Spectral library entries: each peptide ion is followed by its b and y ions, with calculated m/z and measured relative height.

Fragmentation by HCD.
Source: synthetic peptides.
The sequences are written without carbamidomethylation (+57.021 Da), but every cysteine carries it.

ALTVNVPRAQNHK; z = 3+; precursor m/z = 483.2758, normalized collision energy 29
147.113	50	y1+
185.128	138	b2+
284.172	16	y2+
286.176	25	b3+
398.215	13	y3+
425.736	39	y7++
475.270	12	y8++
532.291	204	y9++
581.826	193	y10++
582.828	20	b11++
632.349	999	y11++
688.891	39	y12++
850.464	43	y7+

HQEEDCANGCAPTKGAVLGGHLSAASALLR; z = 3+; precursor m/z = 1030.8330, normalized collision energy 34
175.119	618	y1+
266.125	726	b2+
395.167	217	b3+
524.210	154	b4+
576.828	142	y12++
639.237	344	b5+
746.933	213	y16++
788.462	629	y8+
870.305	256	b7+
901.547	423	y9+
910.031	277	y19++
945.550	125	y20++
984.348	169	b8+
1038.605	218	y10+
1041.369	172	b9+
1095.627	308	y11+
1152.648	999	y12+
1201.400	187	b10+
1265.732	789	y13+
1272.437	286	b11+
1364.801	265	y14+
1492.859	551	y16+

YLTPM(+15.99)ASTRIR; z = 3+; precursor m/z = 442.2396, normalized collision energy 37
175.119	999	y1+
222.656	44	y3++
273.180	71	y4++
277.155	534	b2+
288.203	164	y2+
316.696	73	y5++
352.214	435	y6++
378.202	73	b3+
425.732	224	y7++
444.304	40	y3+
474.258	813	y8++
475.255	176	b4+
524.782	378	y9++
545.352	82	y4+
581.324	92	y10++
632.384	297	y5+
703.421	328	y6+
850.456	33	y7+
947.509	20	y8+

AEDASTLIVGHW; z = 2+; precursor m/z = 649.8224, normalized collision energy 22
201.087	675	b2+
205.097	110	y1+
316.114	506	b3+
342.156	72	y2+
387.151	388	b4+
399.178	547	y3+
474.183	182	b5+
498.246	629	y4+
547.777	65	b11++
549.783	51	y10++
575.231	72	b6+
611.330	650	y5+
614.304	55	y11++
688.315	213	b7+
724.414	429	y6+
801.399	207	b8+
825.462	548	y7+
900.467	131	b9+
912.494	830	y8+
957.489	19	b10+
983.531	293	y9+
1094.548	90	b11+
1098.558	999	y10+
1227.600	24	y11+

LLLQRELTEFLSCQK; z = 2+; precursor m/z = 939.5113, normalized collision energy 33
147.113	260	y1+
227.175	298	b2+
275.171	284	y2+
435.202	532	y3+
522.234	999	y4+
548.822	207	b9++
622.356	139	b10++
624.419	146	b5+
635.318	276	y5+
722.414	64	b12++
753.462	141	b6+
769.885	69	y12++
782.387	276	y6+
826.427	138	y13++
866.546	236	b7+
882.969	56	y14++
911.429	138	y7+
967.594	219	b8+
1012.477	270	y8+
1096.636	873	b9+
1243.704	579	b10+
1254.604	88	y10+
1356.789	570	b11+
1410.705	61	y11+
1443.821	347	b12+
1603.851	131	b13+
1731.910	101	b14+

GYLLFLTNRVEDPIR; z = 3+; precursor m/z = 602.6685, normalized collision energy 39
175.119	268	y1+
221.092	268	b2+
288.203	10	y2+
334.176	147	b3+
385.256	999	y3+
442.751	7	y7++
447.260	8	b4+
499.773	15	y8++
500.283	40	y4+
550.296	35	y9++
606.838	69	y10++
629.325	28	y5+
680.373	186	y11++
711.375	5	b12++
728.394	43	y6+
736.915	118	y12++
793.457	54	y13++

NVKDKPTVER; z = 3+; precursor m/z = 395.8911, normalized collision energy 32
175.119	625	y1+
403.230	412	y3+
486.777	355	y8++
504.278	589	y4+
536.311	195	y9++
601.330	999	y5+
729.425	357	y6+
844.452	301	y7+

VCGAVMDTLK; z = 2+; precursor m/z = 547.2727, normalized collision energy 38
147.113	931	y1+
260.106	322	b2+
260.197	731	y2+
317.128	149	b3+
361.245	774	y3+
388.165	200	b4+
476.271	327	y4+
497.738	53	y9++
607.312	652	y5+
706.380	461	y6+
777.417	231	y7+
834.439	999	y8+
994.470	245	y9+